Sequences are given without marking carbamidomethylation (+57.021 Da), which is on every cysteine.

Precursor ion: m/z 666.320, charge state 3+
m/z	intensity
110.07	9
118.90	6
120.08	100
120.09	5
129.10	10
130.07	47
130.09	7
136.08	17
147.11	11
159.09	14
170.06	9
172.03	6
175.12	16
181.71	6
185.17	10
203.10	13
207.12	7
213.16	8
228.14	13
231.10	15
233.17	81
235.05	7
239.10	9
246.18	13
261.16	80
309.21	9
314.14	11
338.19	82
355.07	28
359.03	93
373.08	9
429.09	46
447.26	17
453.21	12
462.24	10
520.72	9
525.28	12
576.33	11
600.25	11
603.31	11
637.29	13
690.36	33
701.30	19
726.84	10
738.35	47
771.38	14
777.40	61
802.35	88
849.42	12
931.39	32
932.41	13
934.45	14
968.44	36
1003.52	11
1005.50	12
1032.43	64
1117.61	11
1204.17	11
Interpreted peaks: {"175.12": "y1+", "338.19": "y2+", "453.21": "y3+", "600.25": "y4+", "701.30": "y5+", "802.35": "y6+", "931.39": "y7+", "1032.43": "y8+", "261.16": "b2+", "738.35": "y6-CH4SO+", "968.44": "y8-CH4SO+", "849.42": "b8-NH3+", "233.17": "a2+", "203.10": "int TT", "228.14": "int IN", "231.10": "int TE", "462.24": "int FINS", "120.08": "imm F", "136.08": "imm Y"}
Top candidate: IFINSFGSVTETTM(+15.99)DYR
Conf.: 0.99
Chemical formula: C88H133N21O30S; Calculated mass: 1995.9248 Da; Backbone bonds with an ion: 9 of 16; Protein match: Glycine receptor subunit alpha-2 (GLRA2, P23416); Protein's organism: Homo sapiens; Observed mass: 1995.938 Da

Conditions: This sample is of Homo sapiens origin. The fragments were produced by HCD.